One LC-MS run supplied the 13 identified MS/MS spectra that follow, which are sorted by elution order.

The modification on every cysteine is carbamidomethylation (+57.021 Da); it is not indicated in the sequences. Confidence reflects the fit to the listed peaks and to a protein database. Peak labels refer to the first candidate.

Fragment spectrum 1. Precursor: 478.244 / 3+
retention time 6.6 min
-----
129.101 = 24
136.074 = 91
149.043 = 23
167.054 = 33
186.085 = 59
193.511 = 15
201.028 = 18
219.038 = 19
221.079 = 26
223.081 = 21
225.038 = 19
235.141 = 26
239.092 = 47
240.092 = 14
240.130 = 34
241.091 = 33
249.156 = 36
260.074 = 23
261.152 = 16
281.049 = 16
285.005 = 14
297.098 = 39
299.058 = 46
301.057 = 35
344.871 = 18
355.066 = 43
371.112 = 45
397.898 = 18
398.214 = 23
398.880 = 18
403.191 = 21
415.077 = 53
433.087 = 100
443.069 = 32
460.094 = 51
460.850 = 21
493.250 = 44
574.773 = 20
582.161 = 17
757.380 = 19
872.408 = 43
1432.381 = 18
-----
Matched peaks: 129.101: y1-H2O, 136.074: immonium Y, 186.085: b2, 261.152: y2, 398.214: y3, 493.250: y9++, 757.380: y7, 872.408: y8
Sequence: ANVYLDSSGKHNK
Match confidence: 90%
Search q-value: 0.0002; Observed mass: 1431.710 Da

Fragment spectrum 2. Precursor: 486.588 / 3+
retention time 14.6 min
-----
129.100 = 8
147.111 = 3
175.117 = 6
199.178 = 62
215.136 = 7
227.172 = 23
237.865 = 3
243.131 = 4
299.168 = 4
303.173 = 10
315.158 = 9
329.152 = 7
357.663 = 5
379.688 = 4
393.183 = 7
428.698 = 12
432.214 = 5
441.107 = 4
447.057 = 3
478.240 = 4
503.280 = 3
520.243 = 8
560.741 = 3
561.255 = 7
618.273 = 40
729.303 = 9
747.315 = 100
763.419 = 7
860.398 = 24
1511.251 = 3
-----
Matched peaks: 129.100: y1-H2O, 147.111: y1, 329.152: b5++, 357.663: b6++, 393.183: b7++, 428.698: b8++, 478.240: b9++, 503.280: y4, 520.243: b4
Sequence: ARYEHGAAVIQDK
Match confidence: 90%
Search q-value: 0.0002; Observed mass: 1456.742 Da

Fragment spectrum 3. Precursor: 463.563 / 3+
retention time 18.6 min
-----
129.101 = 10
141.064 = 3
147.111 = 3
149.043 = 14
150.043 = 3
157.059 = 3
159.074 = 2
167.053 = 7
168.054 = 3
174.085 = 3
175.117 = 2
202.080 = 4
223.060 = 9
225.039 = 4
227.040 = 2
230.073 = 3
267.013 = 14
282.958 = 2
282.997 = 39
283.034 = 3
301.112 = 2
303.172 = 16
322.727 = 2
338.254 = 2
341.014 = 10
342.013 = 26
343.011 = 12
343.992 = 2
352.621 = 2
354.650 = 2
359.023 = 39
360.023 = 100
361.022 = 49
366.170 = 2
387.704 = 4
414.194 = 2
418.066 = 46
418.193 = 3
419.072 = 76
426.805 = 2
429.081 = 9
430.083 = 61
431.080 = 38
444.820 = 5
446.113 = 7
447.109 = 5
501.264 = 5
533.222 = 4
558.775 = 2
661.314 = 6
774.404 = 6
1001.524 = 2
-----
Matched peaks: 174.085: a2, 175.117: y1, 202.080: b2, 303.172: y2, 387.704: y6++, 418.193: y3, 501.264: y9++, 533.222: y4, 558.775: y10++, 661.314: y5, 774.404: y6, 1001.524: y9
Sequence: NSADGGILKDDQR
Match confidence: 90%
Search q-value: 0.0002; Observed mass: 1387.667 Da

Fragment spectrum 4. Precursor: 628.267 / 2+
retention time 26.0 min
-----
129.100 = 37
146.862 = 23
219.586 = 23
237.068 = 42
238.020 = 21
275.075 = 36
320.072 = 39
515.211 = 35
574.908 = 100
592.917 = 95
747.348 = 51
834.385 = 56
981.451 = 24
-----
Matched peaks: 747.348: y7, 834.385: y8, 981.451: y9
Sequence: CNFSACAVGNR
Match confidence: 90%
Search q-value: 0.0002; Observed mass: 1254.519 Da

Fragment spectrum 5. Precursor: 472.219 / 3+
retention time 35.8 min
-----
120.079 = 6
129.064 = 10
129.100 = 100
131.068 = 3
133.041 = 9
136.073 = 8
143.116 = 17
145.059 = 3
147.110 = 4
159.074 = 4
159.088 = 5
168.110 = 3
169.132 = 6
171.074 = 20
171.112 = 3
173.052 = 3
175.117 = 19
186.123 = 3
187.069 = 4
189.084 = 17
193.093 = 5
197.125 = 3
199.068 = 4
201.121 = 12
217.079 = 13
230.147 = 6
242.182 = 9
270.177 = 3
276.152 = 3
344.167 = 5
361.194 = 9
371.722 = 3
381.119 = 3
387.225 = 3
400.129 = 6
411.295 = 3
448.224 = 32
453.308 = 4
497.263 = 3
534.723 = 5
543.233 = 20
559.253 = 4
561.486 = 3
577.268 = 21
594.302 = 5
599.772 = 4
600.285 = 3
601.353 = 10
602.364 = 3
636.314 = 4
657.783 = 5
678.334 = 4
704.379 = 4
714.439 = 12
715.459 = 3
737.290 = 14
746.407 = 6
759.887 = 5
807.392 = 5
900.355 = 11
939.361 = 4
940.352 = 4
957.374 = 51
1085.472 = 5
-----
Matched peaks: 133.041: immonium C(cam), 136.073: immonium Y, 159.088: immonium W, 175.117: y1, 189.084: a2, 199.068: b2-H2O, 217.079: b2, 344.167: y2-NH3, 361.194: y2, 381.119: internal-GYC, 448.224: y3, 497.263: b5-H2O, 534.723: y8-NH3++, 543.233: y8++, 559.253: y4-H2O, 577.268: y4, 678.334: b6, 737.290: y5, 900.355: y6, 939.361: y7-H2O, 940.352: y7-NH3, 957.374: y7, 1085.472: y8
Sequence: TDLKGYCESWR
Match confidence: 99%
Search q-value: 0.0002; Observed mass: 1413.635 Da

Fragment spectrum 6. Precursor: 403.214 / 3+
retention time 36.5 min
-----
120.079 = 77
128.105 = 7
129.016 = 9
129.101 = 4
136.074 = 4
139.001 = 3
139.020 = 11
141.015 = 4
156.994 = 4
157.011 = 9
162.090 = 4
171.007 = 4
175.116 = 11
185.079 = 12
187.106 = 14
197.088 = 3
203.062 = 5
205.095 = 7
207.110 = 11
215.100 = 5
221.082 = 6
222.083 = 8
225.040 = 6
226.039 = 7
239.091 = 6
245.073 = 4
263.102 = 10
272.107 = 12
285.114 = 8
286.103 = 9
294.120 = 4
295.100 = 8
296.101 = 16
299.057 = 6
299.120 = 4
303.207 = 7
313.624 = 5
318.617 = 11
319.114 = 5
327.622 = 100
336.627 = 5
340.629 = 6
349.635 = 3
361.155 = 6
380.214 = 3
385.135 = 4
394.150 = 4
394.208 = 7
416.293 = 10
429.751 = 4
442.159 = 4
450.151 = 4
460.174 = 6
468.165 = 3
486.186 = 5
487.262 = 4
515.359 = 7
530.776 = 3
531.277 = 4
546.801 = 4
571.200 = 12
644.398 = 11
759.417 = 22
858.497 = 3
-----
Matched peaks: 120.079: immonium F, 175.116: y1, 207.110: a2, 303.207: y2, 380.214: y6++, 416.293: y3, 429.751: y7++, 487.262: y8++, 515.359: y4, 530.776: y9++, 531.277: y9++ isotope, 644.398: y5, 759.417: y6, 858.497: y7
Sequence: FSDVDEVIKR
Match confidence: 99%
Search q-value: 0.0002; Observed mass: 1206.620 Da

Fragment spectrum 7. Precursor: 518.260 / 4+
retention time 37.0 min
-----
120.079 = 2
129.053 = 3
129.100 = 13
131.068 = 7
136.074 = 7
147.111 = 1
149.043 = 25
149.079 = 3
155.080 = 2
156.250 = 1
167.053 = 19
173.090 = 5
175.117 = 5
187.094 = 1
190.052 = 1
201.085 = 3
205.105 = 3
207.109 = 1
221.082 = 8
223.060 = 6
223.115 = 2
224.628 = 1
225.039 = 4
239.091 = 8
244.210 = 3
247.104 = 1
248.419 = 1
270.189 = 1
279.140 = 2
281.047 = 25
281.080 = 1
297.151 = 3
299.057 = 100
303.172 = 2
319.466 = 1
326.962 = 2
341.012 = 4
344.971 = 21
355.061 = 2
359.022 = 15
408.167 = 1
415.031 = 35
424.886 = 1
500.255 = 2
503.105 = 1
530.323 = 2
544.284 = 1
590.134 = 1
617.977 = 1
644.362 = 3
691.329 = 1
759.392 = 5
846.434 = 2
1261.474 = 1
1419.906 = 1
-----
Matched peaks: 136.074: immonium Y, 173.090: a2, 175.117: y1, 201.085: b2, 270.189: y2-H2O, 500.255: y8-NH3++, 530.323: y4, 544.284: y9++, 644.362: y5, 691.329: b6, 759.392: y6
Sequence: AEQYAKEYAEKDNELIR
Match confidence: 90%
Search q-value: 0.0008; Observed mass: 2069.011 Da

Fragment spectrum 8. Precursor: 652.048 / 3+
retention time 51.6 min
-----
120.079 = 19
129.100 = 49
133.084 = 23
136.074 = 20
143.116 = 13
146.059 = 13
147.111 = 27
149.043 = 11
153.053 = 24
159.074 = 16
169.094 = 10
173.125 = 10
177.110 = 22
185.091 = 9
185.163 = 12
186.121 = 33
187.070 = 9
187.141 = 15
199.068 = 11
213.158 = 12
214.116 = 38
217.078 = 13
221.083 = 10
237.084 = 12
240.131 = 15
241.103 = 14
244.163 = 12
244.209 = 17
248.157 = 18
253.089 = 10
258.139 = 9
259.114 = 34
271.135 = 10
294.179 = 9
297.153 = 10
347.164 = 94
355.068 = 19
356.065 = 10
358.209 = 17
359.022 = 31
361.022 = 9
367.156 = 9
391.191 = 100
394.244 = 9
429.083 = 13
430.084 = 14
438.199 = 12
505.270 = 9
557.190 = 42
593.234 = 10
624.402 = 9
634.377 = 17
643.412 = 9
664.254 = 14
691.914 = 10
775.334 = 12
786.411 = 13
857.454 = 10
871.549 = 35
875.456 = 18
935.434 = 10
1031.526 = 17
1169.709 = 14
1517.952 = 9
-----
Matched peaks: 129.100: y1-H2O, 147.111: y1, 186.121: a2, 214.116: b2, 248.157: y2, 271.135: b3, 691.914: y13++, 871.549: y8, 1169.709: y11
Sequence: VNGTTVNVGIQPSKVVITK
Match confidence: 90%
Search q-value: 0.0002; Observed mass: 1953.122 Da

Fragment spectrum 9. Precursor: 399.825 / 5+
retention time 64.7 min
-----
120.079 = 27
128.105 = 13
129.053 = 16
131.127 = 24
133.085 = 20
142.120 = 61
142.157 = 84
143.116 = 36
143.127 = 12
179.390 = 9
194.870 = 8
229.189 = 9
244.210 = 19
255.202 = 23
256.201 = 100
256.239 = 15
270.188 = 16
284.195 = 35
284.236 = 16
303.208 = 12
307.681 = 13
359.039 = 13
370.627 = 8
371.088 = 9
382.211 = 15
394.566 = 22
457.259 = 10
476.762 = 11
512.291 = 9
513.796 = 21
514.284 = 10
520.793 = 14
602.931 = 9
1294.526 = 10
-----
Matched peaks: 120.079: immonium F, 303.208: y2, 307.681: y5++, 382.211: b7++, 457.259: y11+++, 512.291: b9++
Sequence: AGIREVHFLPFNPVDKR
Match confidence: 90%
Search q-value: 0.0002; Observed mass: 1994.089 Da

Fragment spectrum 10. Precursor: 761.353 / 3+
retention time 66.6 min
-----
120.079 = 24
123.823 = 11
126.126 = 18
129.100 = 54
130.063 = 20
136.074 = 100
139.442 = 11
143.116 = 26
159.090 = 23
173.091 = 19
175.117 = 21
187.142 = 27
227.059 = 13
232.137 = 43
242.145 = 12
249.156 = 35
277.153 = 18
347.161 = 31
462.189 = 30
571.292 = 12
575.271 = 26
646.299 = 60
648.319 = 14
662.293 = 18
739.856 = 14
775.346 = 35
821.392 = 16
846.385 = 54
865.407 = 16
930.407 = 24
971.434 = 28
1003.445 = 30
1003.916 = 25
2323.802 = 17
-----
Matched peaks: 136.074: immonium Y, 175.117: y1, 232.137: y2, 242.145: internal-GLA, 249.156: a2, 277.153: b2, 347.161: y3, 462.189: y4, 575.271: y5, 646.299: y6, 662.293: b11++, 775.346: y7, 821.392: y15-NH3++, 846.385: y8, 865.407: y16++, 971.434: y18-CH4SO++, 1003.445: y18++
Sequence: LYM(ox)EARPMEEGLAEAIDDGR
Match confidence: 90%
Could also be: LYMEARPM(ox)EEGLAEAIDDGR, 10%
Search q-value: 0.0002; Observed mass: 2281.037 Da

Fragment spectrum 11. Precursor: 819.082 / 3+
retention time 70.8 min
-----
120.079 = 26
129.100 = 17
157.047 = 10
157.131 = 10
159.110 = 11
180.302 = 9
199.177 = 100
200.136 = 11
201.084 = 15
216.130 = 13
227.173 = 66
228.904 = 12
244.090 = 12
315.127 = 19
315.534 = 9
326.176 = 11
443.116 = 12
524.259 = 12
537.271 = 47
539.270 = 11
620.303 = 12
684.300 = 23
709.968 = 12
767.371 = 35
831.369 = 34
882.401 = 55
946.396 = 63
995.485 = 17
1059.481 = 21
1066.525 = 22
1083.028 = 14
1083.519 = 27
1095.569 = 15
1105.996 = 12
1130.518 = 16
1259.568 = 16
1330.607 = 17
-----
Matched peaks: 120.079: immonium F, 199.177: a2, 201.084: internal-AE, 216.130: internal-SK, 227.173: b2, 244.090: internal-NE, 315.127: internal-ANE, 537.271: y5, 684.300: y6, 767.371: y7-CH4SO, 831.369: y7, 882.401: y8-CH4SO, 946.396: y8, 995.485: y9-CH4SO, 1059.481: y9, 1066.525: y10-CH4SO, 1130.518: y10, 1259.568: y11
Sequence: LLANELQSKQAEAIDFM(ox)GASFR
Match confidence: 90%
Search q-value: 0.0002; Observed mass: 2454.224 Da

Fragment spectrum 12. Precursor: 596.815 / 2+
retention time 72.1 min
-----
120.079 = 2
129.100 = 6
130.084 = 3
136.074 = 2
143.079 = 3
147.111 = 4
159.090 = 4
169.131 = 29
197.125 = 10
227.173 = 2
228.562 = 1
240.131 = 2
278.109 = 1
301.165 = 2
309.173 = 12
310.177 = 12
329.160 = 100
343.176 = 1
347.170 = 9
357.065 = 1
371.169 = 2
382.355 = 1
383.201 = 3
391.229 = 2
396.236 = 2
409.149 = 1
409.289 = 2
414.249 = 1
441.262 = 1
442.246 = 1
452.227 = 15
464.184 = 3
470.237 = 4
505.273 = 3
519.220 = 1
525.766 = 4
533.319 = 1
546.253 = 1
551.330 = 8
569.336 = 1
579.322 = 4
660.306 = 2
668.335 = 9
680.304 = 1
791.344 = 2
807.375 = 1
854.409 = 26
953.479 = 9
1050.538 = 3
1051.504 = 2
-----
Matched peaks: 129.100: y1-H2O, 130.084: y1-NH3, 136.074: immonium Y, 143.079: b2, 147.111: y1, 159.090: immonium W, 240.131: b3, 383.201: internal-PVW, 391.229: y3, 409.149: internal-YNM, 464.184: internal-WYN, 505.273: y4, 525.766: y8++, 660.306: internal-PVWYN, 668.335: y5, 791.344: internal-PVWYNM, 854.409: y6, 953.479: y7, 1050.538: y8
Sequence: AAPVWYNMLK
Match confidence: 99%
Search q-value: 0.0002; Observed mass: 1191.615 Da

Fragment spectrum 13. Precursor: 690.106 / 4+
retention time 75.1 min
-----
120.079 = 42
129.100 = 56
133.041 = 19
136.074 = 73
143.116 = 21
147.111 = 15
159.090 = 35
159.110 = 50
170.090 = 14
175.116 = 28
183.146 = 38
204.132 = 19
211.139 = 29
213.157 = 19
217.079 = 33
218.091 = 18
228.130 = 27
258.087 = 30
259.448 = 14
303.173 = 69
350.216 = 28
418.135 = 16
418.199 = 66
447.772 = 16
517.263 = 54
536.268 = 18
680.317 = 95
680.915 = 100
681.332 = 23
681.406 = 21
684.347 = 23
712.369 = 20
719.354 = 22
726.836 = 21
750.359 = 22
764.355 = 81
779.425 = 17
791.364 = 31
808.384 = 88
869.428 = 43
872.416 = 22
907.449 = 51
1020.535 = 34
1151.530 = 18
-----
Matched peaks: 133.041: immonium C(cam), 136.074: immonium Y, 175.116: y1, 183.146: internal-PL-CO, 211.139: internal-PL, 213.157: b2, 228.130: internal-VQ, 258.087: internal-PC, 303.173: y3, 350.216: b3, 418.199: y4, 517.263: y5, 684.347: b13++, 764.355: b14++, 791.364: y7-NH3, 808.384: y7, 869.428: b16++, 907.449: y8, 1020.535: y9
Sequence: VLHEGLGDSKYAPCPLLVQYVDAGR
Match confidence: 90%
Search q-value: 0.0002; Observed mass: 2756.395 Da

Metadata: Taxonomy: Arabidopsis thaliana. Protein digestion was performed with trypsin. The measurements used Orbitrap Exploris 480 as the mass spectrometer and HCD for fragmentation.